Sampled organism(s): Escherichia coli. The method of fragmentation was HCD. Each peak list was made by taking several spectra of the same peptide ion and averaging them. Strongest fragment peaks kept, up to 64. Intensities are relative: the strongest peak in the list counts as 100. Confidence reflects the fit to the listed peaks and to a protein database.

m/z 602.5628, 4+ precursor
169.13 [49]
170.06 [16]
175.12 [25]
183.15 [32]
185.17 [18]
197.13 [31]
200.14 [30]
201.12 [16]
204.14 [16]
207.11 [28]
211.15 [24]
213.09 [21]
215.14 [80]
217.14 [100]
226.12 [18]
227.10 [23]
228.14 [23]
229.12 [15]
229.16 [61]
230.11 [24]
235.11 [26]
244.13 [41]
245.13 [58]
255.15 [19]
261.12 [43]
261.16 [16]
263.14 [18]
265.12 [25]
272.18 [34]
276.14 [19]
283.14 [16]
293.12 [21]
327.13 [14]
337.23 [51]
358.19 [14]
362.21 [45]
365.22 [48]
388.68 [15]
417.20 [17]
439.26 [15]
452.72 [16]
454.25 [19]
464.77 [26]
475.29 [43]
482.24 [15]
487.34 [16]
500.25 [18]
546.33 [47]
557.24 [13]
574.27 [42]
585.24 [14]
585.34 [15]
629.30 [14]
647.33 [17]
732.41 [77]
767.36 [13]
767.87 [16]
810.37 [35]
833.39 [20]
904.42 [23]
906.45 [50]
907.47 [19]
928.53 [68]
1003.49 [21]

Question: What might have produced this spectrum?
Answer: TQGAAAFEGAVIAYEPVWAIGTGK
Chance of being right: 99%

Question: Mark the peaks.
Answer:
204.14  y2
362.21  y4
475.29  y5
546.33  y6
732.41  y7
928.53  y9
464.77  y9 2+
230.11  b2
500.25  b6
647.33  b7
833.39  b9
904.42  b10
1003.49  b11
358.19  y7-NH3 2+
213.09  b2-NH3
482.24  b6-H2O
629.30  b7-H2O
228.14  internal GAV
454.25  internal PVWA

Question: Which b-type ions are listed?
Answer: b2, b6, b7, b9, b10 and b11.

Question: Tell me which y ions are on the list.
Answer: y2, y4, y5, y6, y7 and y9.

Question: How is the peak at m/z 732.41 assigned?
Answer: mz=732.41; ion=y7; description=the last 7 residues (WAIGTGK), charge 1+